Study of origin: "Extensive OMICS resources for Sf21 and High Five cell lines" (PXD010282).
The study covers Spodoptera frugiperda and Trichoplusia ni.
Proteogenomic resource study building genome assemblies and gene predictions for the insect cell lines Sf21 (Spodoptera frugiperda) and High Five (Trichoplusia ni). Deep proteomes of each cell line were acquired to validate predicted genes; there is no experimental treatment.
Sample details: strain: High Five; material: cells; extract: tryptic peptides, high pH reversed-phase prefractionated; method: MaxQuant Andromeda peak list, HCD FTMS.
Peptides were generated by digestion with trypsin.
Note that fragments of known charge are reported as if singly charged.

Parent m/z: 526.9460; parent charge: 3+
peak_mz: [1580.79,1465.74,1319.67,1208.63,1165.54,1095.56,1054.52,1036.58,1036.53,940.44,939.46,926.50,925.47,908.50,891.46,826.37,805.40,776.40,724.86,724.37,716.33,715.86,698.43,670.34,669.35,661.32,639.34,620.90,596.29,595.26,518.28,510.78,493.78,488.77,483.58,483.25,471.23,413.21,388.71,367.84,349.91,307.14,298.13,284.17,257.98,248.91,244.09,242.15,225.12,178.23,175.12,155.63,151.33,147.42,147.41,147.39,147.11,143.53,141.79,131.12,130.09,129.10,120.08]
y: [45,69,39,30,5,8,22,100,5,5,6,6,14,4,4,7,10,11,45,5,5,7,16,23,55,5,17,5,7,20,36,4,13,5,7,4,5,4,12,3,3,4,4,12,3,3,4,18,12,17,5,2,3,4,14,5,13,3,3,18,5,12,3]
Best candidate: LQELRPLNSDEHK
Match probability: 99%
Runners-up: nothing close
Modifications: none | Mass error: +0.0 ppm | Intensity explained: 35% | Bonds covered: 7 of 12 | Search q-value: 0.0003 | Observed mass: 1577.816 Da | Order taken from the database: E3-L4, P6-D10
Labelled peaks: 1465.74 y12, 669.35 y11++, 724.86 y12-NH3++, 1319.67 y11-H2O, 242.15 b2, 147.11 y1, 225.12 b2-NH3, 129.10 y1-H2O, 284.17 y2, 1095.56 y9, 939.46 y8, 724.37 y12-H2O++, 130.09 y1-NH3, 413.21 y3